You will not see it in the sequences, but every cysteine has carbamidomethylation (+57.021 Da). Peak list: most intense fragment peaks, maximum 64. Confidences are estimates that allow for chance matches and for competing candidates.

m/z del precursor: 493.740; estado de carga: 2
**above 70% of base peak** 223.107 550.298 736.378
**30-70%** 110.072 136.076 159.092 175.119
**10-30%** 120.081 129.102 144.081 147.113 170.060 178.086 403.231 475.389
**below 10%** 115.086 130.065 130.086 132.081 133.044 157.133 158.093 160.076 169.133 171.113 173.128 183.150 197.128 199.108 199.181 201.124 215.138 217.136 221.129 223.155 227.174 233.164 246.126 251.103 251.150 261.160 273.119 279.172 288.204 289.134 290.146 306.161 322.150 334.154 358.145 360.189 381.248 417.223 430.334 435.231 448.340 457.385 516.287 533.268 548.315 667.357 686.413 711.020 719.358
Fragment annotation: 120.08 is Imm-F; 136.08 is Imm-Y; 158.09 is y1-17; 159.09 is Imm-W; 175.12 is y1; 223.11 is a2; 233.16 is FI-28 internal; 251.10 is b2; 261.16 is FI internal; 273.12 is y2-17; 290.15 is y2; 306.16 is WF-28 internal; 334.15 is WF internal; 403.23 is y3; 533.27 is y4-17; 550.30 is y4; 719.36 is y5-17; 736.38 is y5
Proposed peptide: SYWFIDR (prob. 0.99)
Chemical formula: C48H63N11O12
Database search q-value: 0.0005
Source protein: MAGUK p55 subfamily member 6 isoform X1 (LOC408359, A0A7M7GTR7)
Residues: 426-432
Species: Apis mellifera
Order not shown by the fragments: S1-Y2

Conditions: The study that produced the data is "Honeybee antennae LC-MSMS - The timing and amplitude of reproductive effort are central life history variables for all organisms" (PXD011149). This sample is of Apis mellifera origin. The protease used was trypsin. The mass spectrometer was Q Exactive.